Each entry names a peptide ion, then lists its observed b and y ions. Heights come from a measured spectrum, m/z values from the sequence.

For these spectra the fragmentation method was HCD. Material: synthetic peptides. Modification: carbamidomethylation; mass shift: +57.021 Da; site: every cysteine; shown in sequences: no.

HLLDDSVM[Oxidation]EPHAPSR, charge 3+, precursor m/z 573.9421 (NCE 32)
175.119|9% y(1)
251.150|92% b(2)
262.151|1% y(2)
284.154|12% y(5)++
332.680|43% y(6)++
359.204|65% y(3)
364.234|7% b(3)
430.241|43% y(4)
470.719|13% y(8)++
479.261|7% b(4)
520.253|6% y(9)++
563.769|15% y(10)++
567.300|20% y(5)
594.288|10% b(5)
621.283|13% y(11)++
645.793|7% b(11)++
664.353|100% y(6)
678.796|18% y(12)++
681.311|21% b(12)++
681.320|21% b(6)
735.338|41% y(13)++
780.389|21% b(7)
791.880|12% y(14)++
793.395|24% y(7)
927.424|5% b(8)
940.431|22% y(8)
1039.499|4% y(9)
1056.467|11% b(9)
1126.531|2% y(10)
1241.558|2% y(11)
1356.585|2% y(12)

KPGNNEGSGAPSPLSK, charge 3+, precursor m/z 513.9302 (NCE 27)
147.113|1% y(1)
222.644|1% y(4)++
226.155|1% b(2)
234.145|2% y(2)
256.135|1% b(5)++
266.160|1% y(5)++
283.176|1% b(3)
314.687|58% y(6)++
320.656|3% b(6)++
347.229|1% y(3)
349.167|2% b(7)++
350.205|3% y(7)++
392.683|2% b(8)++
397.219|1% b(4)
421.194|5% b(9)++
422.232|1% y(9)++
444.282|16% y(4)
450.743|1% y(10)++
456.712|4% b(10)++
511.262|4% b(5)
531.314|6% y(5)
548.755|1% b(12)++
628.366|100% y(6)
640.305|4% b(6)
653.823|1% b(14)++
697.326|6% b(7)
697.339|6% b(15)++
699.404|4% y(7)
706.344|1% y(15)++
756.425|9% y(8)
784.358|7% b(8)
841.380|21% b(9)
843.457|3% y(9)
900.479|3% y(10)
912.417|12% b(10)
1096.502|1% b(12)

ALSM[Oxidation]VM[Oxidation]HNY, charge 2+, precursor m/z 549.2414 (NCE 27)
182.081|11% y(1)
185.128|42% b(2)
272.160|9% b(3)
296.124|6% y(2)
401.683|1% b(7)++
413.665|5% y(6)++
419.196|4% b(4)
433.183|20% y(3)
457.181|44% y(7)++
458.704|6% b(8)++
513.723|15% y(8)++
518.264|2% b(5)
580.218|21% y(4)
665.300|2% b(6)
679.287|27% y(5)
802.359|2% b(7)
826.322|16% y(6)
913.354|100% y(7)
916.402|4% b(8)
1026.438|2% y(8)

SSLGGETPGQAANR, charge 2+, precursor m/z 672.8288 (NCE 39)
175.071|8% b(2)
175.119|11% y(1)
288.155|1% b(3)
289.162|5% y(2)
345.177|1% b(4)
357.188|10% y(7)++
360.199|7% y(3)
402.198|1% b(5)
407.712|2% y(8)++
431.236|11% y(4)
531.241|1% b(6)
559.295|4% y(5)
616.316|13% y(6)
632.289|1% b(7)
713.369|100% y(7)
814.417|27% y(8)
943.459|7% y(9)
1000.481|16% y(10)
1057.502|35% y(11)
1170.586|3% y(12)

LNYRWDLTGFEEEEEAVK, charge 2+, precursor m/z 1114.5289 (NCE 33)
147.113|81% y(1)
228.134|18% b(2)
246.181|70% y(2)
317.218|74% y(3)
446.261|40% y(4)
547.299|26% b(4)
560.283|4% b(9)++
575.304|25% y(5)
698.338|21% b(11)++
704.346|15% y(6)
733.378|14% b(5)
762.859|21% b(12)++
827.381|26% b(13)++
833.389|22% y(7)
848.405|100% b(6)
891.902|24% b(14)++
919.434|5% y(15)++
956.423|7% b(15)++
961.489|49% b(7)
1062.537|47% b(8)
1119.558|32% b(9)
1266.627|39% b(10)
1380.653|6% y(12)
1395.669|33% b(11)
1524.712|25% b(12)
1653.754|15% b(13)
1782.797|6% b(14)

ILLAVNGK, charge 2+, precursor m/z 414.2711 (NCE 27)
147.113|2% y(1)
204.134|3% y(2)
227.175|35% b(2)
301.187|2% y(6)++
318.177|16% y(3)
340.259|2% b(3)
357.729|1% y(7)++
411.297|1% b(4)
417.246|12% y(4)
488.283|28% y(5)
601.367|100% y(6)
714.451|23% y(7)

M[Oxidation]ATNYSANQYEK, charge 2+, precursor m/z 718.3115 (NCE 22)
147.113|15% y(1)
219.080|75% b(2)
276.155|10% y(2)
320.127|25% b(3)
434.170|22% b(4)
439.219|20% y(3)
501.730|1% y(8)++
558.751|1% y(9)++
567.277|10% y(4)
597.234|50% b(5)
609.275|16% y(10)++
644.794|1% y(11)++
681.320|22% y(5)
684.266|8% b(6)
752.357|30% y(6)
755.303|6% b(7)
839.389|100% y(7)
869.346|4% b(8)
997.404|9% b(9)
1002.453|52% y(8)
1116.496|60% y(9)
1160.468|5% b(10)
1217.543|62% y(10)
1288.580|7% y(11)
1289.510|10% b(11)

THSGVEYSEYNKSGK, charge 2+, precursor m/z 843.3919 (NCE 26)
239.114|100% b(2)
291.166|19% y(3)
419.261|21% y(4)
482.236|22% b(5)
611.278|24% b(6)
696.367|18% y(6)
724.339|39% y(13)++
774.342|26% b(7)
792.868|28% y(14)++
912.442|22% y(8)
1075.505|23% y(9)
1204.548|20% y(10)
1395.618|20% b(12)
1447.670|74% y(13)